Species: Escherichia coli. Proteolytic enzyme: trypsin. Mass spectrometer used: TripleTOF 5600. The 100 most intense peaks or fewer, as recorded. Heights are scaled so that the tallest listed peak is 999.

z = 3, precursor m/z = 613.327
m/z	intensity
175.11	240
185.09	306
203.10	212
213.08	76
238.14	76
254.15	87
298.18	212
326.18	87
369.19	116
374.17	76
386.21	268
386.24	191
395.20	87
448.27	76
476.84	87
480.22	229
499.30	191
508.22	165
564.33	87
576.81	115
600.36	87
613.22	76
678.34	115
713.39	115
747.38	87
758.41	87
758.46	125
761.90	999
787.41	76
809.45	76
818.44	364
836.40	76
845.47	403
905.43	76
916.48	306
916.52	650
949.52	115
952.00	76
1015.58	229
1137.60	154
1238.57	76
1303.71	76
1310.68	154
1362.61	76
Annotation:
mz,ion
386.21,y3
499.30,y4
600.36,y5
758.41,y7
916.48,y9
576.81,y11^2
1310.68,y13
761.90,y15^2
818.44,y16^2
203.10,b2
369.19,y3-17
185.09,b2-18
298.18,b3-18
175.11,a2
Top hit: TTLPDSAHVASASTIPNR 0.99
Molecular formula: C77H128N24O28
Intensity explained: 48%
Bond coverage: 9 of 17
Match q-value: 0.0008
From protein: Uncharacterized lipoprotein YbjP (ybjP, P75818)
Residues: 97-114
Protein's organism: Escherichia coli
Order not shown by the fragments: P4-D5, S6-A7, H8-V9, A10-S11, A12-S13, P16-R18